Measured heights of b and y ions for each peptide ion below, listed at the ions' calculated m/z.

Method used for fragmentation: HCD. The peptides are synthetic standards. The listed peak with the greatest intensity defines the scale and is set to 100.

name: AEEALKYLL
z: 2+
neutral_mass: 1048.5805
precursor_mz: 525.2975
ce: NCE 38
peaks:
- [918.4931, 2, "b8"]
- [849.5081, 2, "y7"]
- [805.4091, 15, "b7"]
- [720.4655, 3, "y6"]
- [649.4283, 6, "y5"]
- [642.3457, 2, "b6"]
- [536.3442, 20, "y4"]
- [514.2507, 9, "b5"]
- [408.2493, 3, "y3"]
- [401.1667, 20, "b4"]
- [330.1296, 25, "b3"]
- [245.1860, 8, "y2"]
- [201.0870, 100, "b2"]
- [132.1019, 33, "y1"]

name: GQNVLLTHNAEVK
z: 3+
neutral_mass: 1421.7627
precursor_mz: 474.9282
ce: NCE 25
peaks:
- [1024.5786, 9, "y9"]
- [911.4945, 10, "y8"]
- [798.4105, 14, "y7"]
- [697.3628, 8, "y6"]
- [619.3486, 100, "y11++"]
- [562.3271, 26, "y10++"]
- [560.3038, 7, "y5"]
- [512.7929, 70, "y9++"]
- [456.2509, 35, "y8++"]
- [446.2609, 2, "y4"]
- [399.7089, 17, "y7++"]
- [399.1987, 5, "b4"]
- [375.2238, 1, "y3"]
- [349.1850, 6, "y6++"]
- [300.1302, 12, "b3"]
- [246.1812, 24, "y2"]
- [186.0873, 62, "b2"]
- [147.1128, 9, "y1"]

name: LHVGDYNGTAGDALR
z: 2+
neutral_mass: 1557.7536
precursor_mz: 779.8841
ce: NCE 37
peaks:
- [1308.6179, 43, "y13"]
- [1209.5494, 41, "y12"]
- [1152.5280, 8, "y11"]
- [1037.5011, 28, "y10"]
- [874.4377, 10, "y9"]
- [760.3948, 8, "y8"]
- [723.3420, 7, "y14++"]
- [602.3256, 3, "y6"]
- [359.2401, 34, "y3"]
- [350.2187, 20, "b3"]
- [251.1503, 100, "b2"]
- [175.1190, 23, "y1"]

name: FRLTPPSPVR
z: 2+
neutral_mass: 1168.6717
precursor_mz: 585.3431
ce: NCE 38
peaks:
- [995.5673, 11, "b9"]
- [896.4988, 2, "b8"]
- [866.5094, 46, "y8"]
- [799.4461, 37, "b7"]
- [753.4254, 31, "y7"]
- [712.4141, 2, "b6"]
- [652.3777, 100, "y6"]
- [615.3613, 2, "b5"]
- [555.3250, 26, "y5"]
- [518.3085, 27, "b4"]
- [511.8089, 9, "y9++"]
- [458.2722, 5, "y4"]
- [448.7531, 4, "b8++"]
- [417.2609, 5, "b3"]
- [400.2267, 20, "b7++"]
- [377.2163, 2, "y7++"]
- [371.2401, 11, "y3"]
- [356.7107, 4, "b6++"]
- [326.6925, 22, "y6++"]
- [308.1843, 11, "b5++"]
- [304.1768, 34, "b2"]
- [278.1661, 3, "y5++"]
- [274.1874, 2, "y2"]
- [175.1190, 87, "y1"]

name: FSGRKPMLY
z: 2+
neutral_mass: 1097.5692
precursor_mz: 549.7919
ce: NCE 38
peaks:
- [951.5081, 86, "y8"]
- [917.5026, 20, "b8"]
- [864.4760, 45, "y7"]
- [804.4185, 100, "b7"]
- [673.3780, 9, "b6"]
- [651.3535, 7, "y5"]
- [576.3253, 68, "b5"]
- [523.2585, 11, "y4"]
- [476.2577, 20, "y8++"]
- [459.2549, 16, "b8++"]
- [448.2303, 39, "b4"]
- [402.7129, 11, "b7++"]
- [337.1927, 16, "b6++"]
- [295.1652, 48, "y2"]
- [235.1077, 27, "b2"]
- [182.0812, 73, "y1"]

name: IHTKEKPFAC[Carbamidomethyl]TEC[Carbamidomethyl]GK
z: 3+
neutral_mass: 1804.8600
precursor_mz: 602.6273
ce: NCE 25
peaks:
- [1069.4441, 9, "y9"]
- [972.3914, 3, "y8"]
- [846.8953, 3, "y14++"]
- [830.3845, 4, "b14++"]
- [825.3229, 9, "y7"]
- [801.8738, 2, "b13++"]
- [778.3658, 100, "y13++"]
- [754.2858, 7, "y6"]
- [737.4304, 3, "b6"]
- [727.8420, 14, "y12++"]
- [721.8585, 5, "b12++"]
- [663.7945, 4, "y11++"]
- [609.3355, 1, "b5"]
- [599.2732, 3, "y10++"]
- [594.2552, 3, "y5"]
- [535.2257, 13, "y9++"]
- [526.7980, 5, "b9++"]
- [493.2075, 1, "y4"]
- [491.2794, 5, "b8++"]
- [377.6465, 2, "y6++"]
- [369.2189, 2, "b6++"]
- [364.1649, 6, "y3"]
- [352.1979, 6, "b3"]
- [251.1503, 50, "b2"]
- [204.1343, 3, "y2"]
- [147.1128, 3, "y1"]

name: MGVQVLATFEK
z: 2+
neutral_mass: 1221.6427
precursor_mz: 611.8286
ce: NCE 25
peaks:
- [1091.6095, 36, "y10"]
- [1076.5444, 2, "b10"]
- [1034.5880, 9, "y9"]
- [947.5019, 1, "b9"]
- [935.5197, 84, "y8"]
- [807.4611, 90, "y7"]
- [800.4335, 3, "b8"]
- [708.3926, 100, "y6"]
- [699.3858, 6, "b7"]
- [628.3487, 12, "b6"]
- [595.3086, 54, "y5"]
- [546.3084, 2, "y10++"]
- [524.2715, 24, "y4"]
- [517.7977, 19, "y9++"]
- [515.2646, 28, "b5"]
- [468.2635, 14, "y8++"]
- [423.2238, 12, "y3"]
- [416.1962, 35, "b4"]
- [404.2342, 1, "y7++"]
- [354.7000, 2, "y6++"]
- [288.1376, 43, "b3"]
- [276.1554, 6, "y2"]
- [189.0692, 49, "b2"]
- [147.1128, 8, "y1"]

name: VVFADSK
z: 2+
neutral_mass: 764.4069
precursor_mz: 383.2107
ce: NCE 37
peaks:
- [666.3457, 6, "y6"]
- [567.2773, 29, "y5"]
- [420.2089, 26, "y4"]
- [349.1718, 31, "y3"]
- [234.1448, 100, "y2"]
- [199.1441, 12, "b2"]
- [147.1128, 36, "y1"]

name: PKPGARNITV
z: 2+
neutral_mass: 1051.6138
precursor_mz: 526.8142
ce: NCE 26
peaks:
- [827.4734, 100, "y8"]
- [730.4206, 2, "y7"]
- [478.2878, 7, "y9++"]
- [468.2747, 4, "b9++"]
- [417.7509, 1, "b8++"]
- [414.2403, 21, "y8++"]
- [226.1550, 37, "b2"]